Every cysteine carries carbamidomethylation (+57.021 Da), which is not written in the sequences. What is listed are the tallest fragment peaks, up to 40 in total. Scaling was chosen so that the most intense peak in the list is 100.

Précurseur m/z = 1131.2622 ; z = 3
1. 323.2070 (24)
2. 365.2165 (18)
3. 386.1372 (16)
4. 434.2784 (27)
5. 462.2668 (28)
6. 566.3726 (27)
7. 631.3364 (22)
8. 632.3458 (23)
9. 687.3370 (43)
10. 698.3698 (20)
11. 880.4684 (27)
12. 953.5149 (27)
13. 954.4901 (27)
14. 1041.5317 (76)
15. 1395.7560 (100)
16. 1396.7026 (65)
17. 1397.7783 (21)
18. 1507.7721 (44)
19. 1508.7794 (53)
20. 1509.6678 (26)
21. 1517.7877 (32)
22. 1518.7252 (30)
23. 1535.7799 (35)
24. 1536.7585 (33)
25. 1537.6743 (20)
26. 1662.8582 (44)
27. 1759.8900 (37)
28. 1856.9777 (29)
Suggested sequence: RLNNLSPASHLASSSPPPGLPSGLPSGLPSGSPSR, possible
Measured neutral mass: 3390.765 Da
Explained peaks: y11 = 1041.5317; y16 = 1508.7794; y18 = 1662.8582; y7 = 687.3370; b15 = 1535.7799; b15-H2O = 1517.7877; y20 = 1856.9777; int PPPGL = 462.2668; y19^2 = 880.4684; b9 = 953.5149; y15^2 = 698.3698; int PPGL = 365.2165

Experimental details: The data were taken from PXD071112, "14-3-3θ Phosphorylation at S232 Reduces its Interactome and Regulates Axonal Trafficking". Sample organism: Mus musculus. Recorded for this sample: material: cerebral cortex; genotype: 14-3-3θ S232A knock-in; sex: female; time: 3 months of age; extract: anti-14-3-3θ immunoprecipitation. The protease here was trypsin. Which instrument and fragmentation? LTQ Orbitrap Velos and HCD.